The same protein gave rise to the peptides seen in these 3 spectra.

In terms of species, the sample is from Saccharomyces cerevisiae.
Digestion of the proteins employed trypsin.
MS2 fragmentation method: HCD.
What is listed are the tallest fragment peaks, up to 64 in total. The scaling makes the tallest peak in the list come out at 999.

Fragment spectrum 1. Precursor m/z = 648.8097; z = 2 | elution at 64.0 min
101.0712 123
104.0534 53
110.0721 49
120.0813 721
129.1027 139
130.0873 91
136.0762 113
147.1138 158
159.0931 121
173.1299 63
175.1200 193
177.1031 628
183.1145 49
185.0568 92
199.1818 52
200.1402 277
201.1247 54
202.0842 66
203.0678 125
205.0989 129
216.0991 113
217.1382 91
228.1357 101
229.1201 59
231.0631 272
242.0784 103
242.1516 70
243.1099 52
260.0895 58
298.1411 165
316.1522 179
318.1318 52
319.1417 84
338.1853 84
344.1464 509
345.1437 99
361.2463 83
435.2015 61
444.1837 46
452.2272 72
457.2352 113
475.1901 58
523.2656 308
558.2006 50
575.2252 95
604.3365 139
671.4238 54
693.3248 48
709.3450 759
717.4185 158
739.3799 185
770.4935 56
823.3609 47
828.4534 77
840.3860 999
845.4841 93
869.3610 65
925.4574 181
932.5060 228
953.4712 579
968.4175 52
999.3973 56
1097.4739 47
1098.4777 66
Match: DDIIMWANYR
Confidence: 99%
Runners-up: none close
Interpreted peaks:
101.0712 123 n/a
104.0534 53 imm M
110.0721 49 n/a
120.0813 721 n/a
129.1027 139 n/a
130.0873 91 n/a
136.0762 113 imm Y
147.1138 158 n/a
159.0931 121 imm W
173.1299 63 n/a
175.1200 193 y1
177.1031 628 n/a
183.1145 49 n/a
185.0568 92 n/a
199.1818 52 n/a
200.1402 277 n/a
201.1247 54 internal DI-CO
202.0842 66 n/a
203.0678 125 a2
205.0989 129 n/a
216.0991 113 n/a
217.1382 91 n/a
228.1357 101 n/a
229.1201 59 internal DI
231.0631 272 b2
242.0784 103 n/a
242.1516 70 n/a
243.1099 52 n/a
260.0895 58 n/a
298.1411 165 n/a
316.1522 179 a3
318.1318 52 n/a
319.1417 84 n/a
338.1853 84 y2
344.1464 509 b3
345.1437 99 n/a
361.2463 83 n/a
435.2015 61 y3-NH3
444.1837 46 n/a
452.2272 72 y3
457.2352 113 b4
475.1901 58 n/a
523.2656 308 y4
558.2006 50 n/a
575.2252 95 n/a
604.3365 139 n/a
671.4238 54 n/a
693.3248 48 n/a
709.3450 759 y5
717.4185 158 n/a
739.3799 185 n/a
770.4935 56 n/a
823.3609 47 y6-NH3
828.4534 77 n/a
840.3860 999 y6
845.4841 93 n/a
869.3610 65 n/a
925.4574 181 n/a
932.5060 228 n/a
953.4712 579 y7
968.4175 52 n/a
999.3973 56 n/a
1097.4739 47 n/a
1098.4777 66 n/a

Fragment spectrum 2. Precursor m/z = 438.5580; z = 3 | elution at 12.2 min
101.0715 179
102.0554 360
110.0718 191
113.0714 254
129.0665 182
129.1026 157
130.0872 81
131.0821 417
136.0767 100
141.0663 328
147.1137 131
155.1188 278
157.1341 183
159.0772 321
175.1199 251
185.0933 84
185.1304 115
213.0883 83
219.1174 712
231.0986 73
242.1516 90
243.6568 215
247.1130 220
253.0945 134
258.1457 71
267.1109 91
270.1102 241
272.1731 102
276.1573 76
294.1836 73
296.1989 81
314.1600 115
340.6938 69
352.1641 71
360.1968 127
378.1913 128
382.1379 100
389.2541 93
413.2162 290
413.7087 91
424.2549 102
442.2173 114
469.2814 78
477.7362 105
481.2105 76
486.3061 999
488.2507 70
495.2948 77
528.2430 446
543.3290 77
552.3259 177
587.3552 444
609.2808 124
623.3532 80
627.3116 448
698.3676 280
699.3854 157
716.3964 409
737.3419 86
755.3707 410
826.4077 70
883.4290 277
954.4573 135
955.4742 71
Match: M(+15.99)VLAGAGAVDHEK
Confidence: 99%
Runners-up: none close
Interpreted peaks:
101.0715 179 n/a
102.0554 360 imm E
110.0718 191 imm H
113.0714 254 n/a
129.0665 182 n/a
129.1026 157 y1-H2O
130.0872 81 y1-NH3
131.0821 417 n/a
136.0767 100 n/a
141.0663 328 n/a
147.1137 131 y1
155.1188 278 n/a
157.1341 183 n/a
159.0772 321 n/a
175.1199 251 n/a
185.0933 84 n/a
185.1304 115 n/a
213.0883 83 n/a
219.1174 712 a2
231.0986 73 n/a
242.1516 90 internal LAG
243.6568 215 n/a
247.1130 220 b2
253.0945 134 n/a
258.1457 71 y2-H2O
267.1109 91 n/a
270.1102 241 n/a
272.1731 102 n/a
276.1573 76 y2
294.1836 73 n/a
296.1989 81 b3-CH4SO
314.1600 115 y5++
340.6938 69 n/a
352.1641 71 internal VDH
360.1968 127 b3
378.1913 128 y7++
382.1379 100 internal DHE
389.2541 93 n/a
413.2162 290 y3
413.7087 91 y8++
424.2549 102 b5-CH4SO
442.2173 114 y9++
469.2814 78 n/a
477.7362 105 y10++
481.2105 76 n/a
486.3061 999 n/a
488.2507 70 b5
495.2948 77 b6-CH4SO
528.2430 446 y4
543.3290 77 n/a
552.3259 177 n/a
587.3552 444 n/a
609.2808 124 n/a
623.3532 80 b8-CH4SO
627.3116 448 y5
698.3676 280 n/a
699.3854 157 n/a
716.3964 409 n/a
737.3419 86 n/a
755.3707 410 y7
826.4077 70 y8
883.4290 277 y9
954.4573 135 y10
955.4742 71 n/a
Likely also present: GTETPTLR [z=2] - b2 = 159.0772, y1 = 175.1199, y3 = 389.2541, y4 = 486.3061, y5 = 587.3552, y6 = 716.3964

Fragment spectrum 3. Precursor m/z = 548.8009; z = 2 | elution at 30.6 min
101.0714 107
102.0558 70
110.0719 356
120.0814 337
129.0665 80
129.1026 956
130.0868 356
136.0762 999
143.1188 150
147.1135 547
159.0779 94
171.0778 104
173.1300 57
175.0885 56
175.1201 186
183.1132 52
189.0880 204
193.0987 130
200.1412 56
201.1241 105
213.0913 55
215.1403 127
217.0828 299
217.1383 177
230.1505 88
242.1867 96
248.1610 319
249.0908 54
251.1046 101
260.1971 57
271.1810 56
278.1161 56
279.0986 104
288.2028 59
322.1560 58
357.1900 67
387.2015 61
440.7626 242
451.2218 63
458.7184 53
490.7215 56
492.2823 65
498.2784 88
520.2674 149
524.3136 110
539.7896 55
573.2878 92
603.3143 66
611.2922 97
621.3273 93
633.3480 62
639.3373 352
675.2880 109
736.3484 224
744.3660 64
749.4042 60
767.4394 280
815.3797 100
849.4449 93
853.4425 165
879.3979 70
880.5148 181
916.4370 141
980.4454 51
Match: TDLKDYITK
Confidence: 99%
Runners-up: none close
Interpreted peaks:
101.0714 107 n/a
102.0558 70 n/a
110.0719 356 n/a
120.0814 337 n/a
129.0665 80 n/a
129.1026 956 y1-H2O
130.0868 356 y1-NH3
136.0762 999 imm Y
143.1188 150 n/a
147.1135 547 y1
159.0779 94 n/a
171.0778 104 n/a
173.1300 57 n/a
175.0885 56 n/a
175.1201 186 n/a
183.1132 52 n/a
189.0880 204 a2
193.0987 130 n/a
200.1412 56 n/a
201.1241 105 n/a
213.0913 55 n/a
215.1403 127 internal IT
217.0828 299 b2
217.1383 177 n/a
230.1505 88 y2-H2O
242.1867 96 internal LK
248.1610 319 y2
249.0908 54 n/a
251.1046 101 internal DY-CO
260.1971 57 n/a
271.1810 56 n/a
278.1161 56 n/a
279.0986 104 internal DY
288.2028 59 n/a
322.1560 58 n/a
357.1900 67 n/a
387.2015 61 n/a
440.7626 242 y7++
451.2218 63 n/a
458.7184 53 n/a
490.7215 56 n/a
492.2823 65 n/a
498.2784 88 y8++
520.2674 149 n/a
524.3136 110 y4
539.7896 55 parent-H2O++
573.2878 92 b5
603.3143 66 n/a
611.2922 97 n/a
621.3273 93 y5-H2O
633.3480 62 n/a
639.3373 352 y5
675.2880 109 n/a
736.3484 224 b6
744.3660 64 n/a
749.4042 60 y6-H2O
767.4394 280 y6
815.3797 100 n/a
849.4449 93 b7
853.4425 165 n/a
879.3979 70 n/a
880.5148 181 y7
916.4370 141 n/a
980.4454 51 n/a

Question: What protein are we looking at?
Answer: Mitochondrial-processing peptidase subunit beta (MAS1, P10507).

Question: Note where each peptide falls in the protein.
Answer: TDLKDYITK (193-201), MVLAGAGAVDHEK (208-220), DDIIMWANYR (424-433).

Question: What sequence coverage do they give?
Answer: 32 of 462 residues (7%).